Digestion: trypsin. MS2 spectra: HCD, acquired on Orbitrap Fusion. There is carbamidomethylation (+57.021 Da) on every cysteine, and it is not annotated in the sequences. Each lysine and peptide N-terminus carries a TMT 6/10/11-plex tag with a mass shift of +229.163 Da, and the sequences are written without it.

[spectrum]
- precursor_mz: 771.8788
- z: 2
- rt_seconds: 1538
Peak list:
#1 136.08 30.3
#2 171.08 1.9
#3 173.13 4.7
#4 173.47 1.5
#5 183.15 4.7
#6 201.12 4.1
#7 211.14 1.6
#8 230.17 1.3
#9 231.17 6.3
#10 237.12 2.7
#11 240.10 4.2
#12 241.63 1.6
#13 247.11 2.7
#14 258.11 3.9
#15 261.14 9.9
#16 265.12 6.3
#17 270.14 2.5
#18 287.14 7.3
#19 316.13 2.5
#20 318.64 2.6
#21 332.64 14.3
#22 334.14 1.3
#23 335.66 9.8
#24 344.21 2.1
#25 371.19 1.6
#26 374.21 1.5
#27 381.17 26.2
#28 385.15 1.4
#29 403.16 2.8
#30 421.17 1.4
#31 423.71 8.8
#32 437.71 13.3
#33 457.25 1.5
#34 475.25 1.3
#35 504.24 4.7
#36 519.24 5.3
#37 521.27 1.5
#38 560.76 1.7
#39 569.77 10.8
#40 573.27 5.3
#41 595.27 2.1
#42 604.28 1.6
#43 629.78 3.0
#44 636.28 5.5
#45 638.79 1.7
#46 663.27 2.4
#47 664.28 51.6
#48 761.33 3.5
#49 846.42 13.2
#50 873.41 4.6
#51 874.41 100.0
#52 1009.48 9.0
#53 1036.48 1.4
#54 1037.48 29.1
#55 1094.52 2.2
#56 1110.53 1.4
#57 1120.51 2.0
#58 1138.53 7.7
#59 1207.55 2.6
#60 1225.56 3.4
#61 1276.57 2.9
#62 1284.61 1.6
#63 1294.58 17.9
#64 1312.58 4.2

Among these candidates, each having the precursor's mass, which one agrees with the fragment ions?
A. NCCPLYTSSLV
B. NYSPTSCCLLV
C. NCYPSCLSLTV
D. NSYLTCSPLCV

A, NCCPLYTSSLV.

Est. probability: 0.99
Peak identities: 136.08 -> immonium Y | 173.13 -> internal SL-CO | 183.15 -> internal PL-CO | 201.12 -> internal SL | 211.14 -> internal PL | 230.17 -> cleaved tag | 231.17 -> y2 | 237.12 -> internal YT-CO | 247.11 -> internal YT-H2O | 265.12 -> internal YT | 344.21 -> b1 | 374.21 -> internal PLY | 475.25 -> internal PLYT | 504.24 -> b2 | 636.28 -> a3 | 664.28 -> b3 | 761.33 -> b4 | 846.42 -> a5 | 874.41 -> b5 | 1009.48 -> a6 | 1037.48 -> b6 | 1110.53 -> a7 | 1120.51 -> b7-H2O | 1138.53 -> b7 | 1207.55 -> b8-H2O | 1225.56 -> b8 | 1294.58 -> b9-H2O | 1312.58 -> b9